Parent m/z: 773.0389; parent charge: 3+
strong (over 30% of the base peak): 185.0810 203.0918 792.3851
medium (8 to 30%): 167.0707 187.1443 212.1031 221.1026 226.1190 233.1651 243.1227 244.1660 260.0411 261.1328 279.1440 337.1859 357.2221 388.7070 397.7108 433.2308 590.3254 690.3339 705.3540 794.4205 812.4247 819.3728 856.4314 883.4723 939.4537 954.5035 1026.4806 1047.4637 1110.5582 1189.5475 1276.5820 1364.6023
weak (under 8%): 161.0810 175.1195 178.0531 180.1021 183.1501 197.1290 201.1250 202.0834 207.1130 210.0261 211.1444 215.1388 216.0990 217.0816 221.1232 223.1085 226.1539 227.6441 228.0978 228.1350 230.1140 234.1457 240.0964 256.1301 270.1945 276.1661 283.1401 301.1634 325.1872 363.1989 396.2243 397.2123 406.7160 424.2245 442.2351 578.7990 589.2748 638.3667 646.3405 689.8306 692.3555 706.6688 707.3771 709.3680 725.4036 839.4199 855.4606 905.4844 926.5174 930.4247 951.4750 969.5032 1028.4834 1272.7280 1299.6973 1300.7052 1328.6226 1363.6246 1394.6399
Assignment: RLSPPSSSAASSYSFSDLNSTR
Conf.: secure
Other contenders: none close
Mods: none | Formula: C97H153N29O37 | Mass error: -1.4 ppm | Share of listed intensity explained: 33% | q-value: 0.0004 | Protein match: Emerin (EMD, P50402) | Protein positions: 47-68 | Taxon: Homo sapiens | Observed mass: 2316.095 Da
Peaks accounted for: 175.1195 [y1], 212.1031 [int. SAA-18], 227.6441 [b4^2], 230.1140 [int. SAA], 270.1945 [b2], 276.1661 [y2], 357.2221 [b3], 363.1989 [y3], 397.7108 [b8-18^2], 406.7160 [b8^2], 433.2308 [b9-18^2], 442.2351 [b9^2], 590.3254 [y5], 638.3667 [b6], 689.8306 [b14^2], 705.3540 [y6], 707.3771 [b7-18], 725.4036 [b7], 792.3851 [y7], 794.4205 [b8-18], 812.4247 [b8], 883.4723 [b9], 939.4537 [y8], 954.5035 [b10], 1026.4806 [y9], 1110.5582 [b12-18], 1189.5475 [y10], 1276.5820 [y11], 1363.6246 [y12]

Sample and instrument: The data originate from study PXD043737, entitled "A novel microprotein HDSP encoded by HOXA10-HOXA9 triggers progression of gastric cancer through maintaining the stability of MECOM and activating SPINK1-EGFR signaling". The biological source of the sample is Homo sapiens. Proteins were separated by SDS-PAGE, and the band at the HDSP molecular weight or the anti-Flag immunoprecipitates were digested in-gel with trypsin. Analysis was nano-LC-MS/MS on a Q Exactive with a Mascot search against UniProt human. Proteolytic enzyme: trypsin. Instrument and fragmentation method: Q Exactive HF, HCD.